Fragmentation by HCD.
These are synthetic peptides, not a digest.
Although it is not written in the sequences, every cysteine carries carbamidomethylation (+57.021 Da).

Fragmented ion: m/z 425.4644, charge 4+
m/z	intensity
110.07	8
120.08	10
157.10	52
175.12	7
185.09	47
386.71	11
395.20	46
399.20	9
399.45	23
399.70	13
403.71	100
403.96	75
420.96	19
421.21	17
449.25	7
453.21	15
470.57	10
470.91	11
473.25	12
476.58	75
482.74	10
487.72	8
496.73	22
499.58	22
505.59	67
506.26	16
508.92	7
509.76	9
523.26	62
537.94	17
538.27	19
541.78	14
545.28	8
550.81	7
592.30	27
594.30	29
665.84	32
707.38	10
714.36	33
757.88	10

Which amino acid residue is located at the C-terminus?
Arginine [R].

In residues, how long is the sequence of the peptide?
15 amino acid residues.

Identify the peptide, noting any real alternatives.
SPSPFTHTHLAQGYR
ID confidence: 99%

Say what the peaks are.
403.71 -> y(14)^4, 476.58 -> y(12)^3, 403.96 -> y(14)^4 M+1, 505.59 -> y(13)^3, 523.26 -> y(4), 157.10 -> a(2), 185.09 -> b(2), 395.20 -> y(3), 714.36 -> y(12)^2, 665.84 -> y(11)^2, 594.30 -> y(5), 592.30 -> y(10)^2, 496.73 -> b(9)^2, 420.96 -> precursor-H2O^4, 538.27 -> y(14)^3 M+1, 537.94 -> y(14)^3, 421.21 -> precursor-NH3^4, 541.78 -> y(9)^2, 473.25 -> y(8)^2, 120.08 -> imm. F, 757.88 -> y(13)^2, 707.38 -> y(6), 110.07 -> imm. H, 487.72 -> b(9)-H2O^2, 175.12 -> y(1), 508.92 -> b(14)^3